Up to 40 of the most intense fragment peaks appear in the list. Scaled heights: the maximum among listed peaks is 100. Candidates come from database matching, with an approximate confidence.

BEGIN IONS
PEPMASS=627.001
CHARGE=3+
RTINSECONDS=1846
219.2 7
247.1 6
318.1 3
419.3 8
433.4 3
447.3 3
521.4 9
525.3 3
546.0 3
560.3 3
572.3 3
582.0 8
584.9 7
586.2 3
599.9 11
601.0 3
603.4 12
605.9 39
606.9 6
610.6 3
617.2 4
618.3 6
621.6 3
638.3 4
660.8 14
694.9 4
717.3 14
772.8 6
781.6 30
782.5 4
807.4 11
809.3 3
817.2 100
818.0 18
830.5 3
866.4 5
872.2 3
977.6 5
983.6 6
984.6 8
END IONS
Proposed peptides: {"M(+15.99)VAELDNPYILITDKK": "99%"}
Elemental formula: C84H139N19O27S
Calculated monoisotopic mass: 1877.9809 Da
Cleavages seen: 9 of 15
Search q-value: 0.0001
Neutral mass: 1877.981 Da
Residues whose order the peaks leave open: D6-N7, P8-Y9, T13-K16
Identified fragments: 817.2 y14++; 781.6 y13++; 660.8 y11++; 717.3 y12++ or y6; 521.4 y13+++; 219.2 a2; 247.1 b2; 866.4 y15++; 694.9 b12++; 638.3 b11++; 447.3 b4; 525.3 b9++; 830.5 y7; 560.3 b5; 546.0 y9++; 318.1 b3

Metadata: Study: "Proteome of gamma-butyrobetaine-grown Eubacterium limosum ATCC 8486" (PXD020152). Origin (species): Eubacterium limosum. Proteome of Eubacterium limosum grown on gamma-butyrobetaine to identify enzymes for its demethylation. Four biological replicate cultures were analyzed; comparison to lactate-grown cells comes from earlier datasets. Sample details: strain: ATCC 8486; genome: CP019962.1; material: cells; treatment: gamma-butyrobetaine as growth substrate; dose: 50 mM; medium: defined anaerobic low salt medium. Protease: trypsin. Acquisition was done on Orbitrap Fusion. MS2 resolution: low (0.5 m/z tolerance).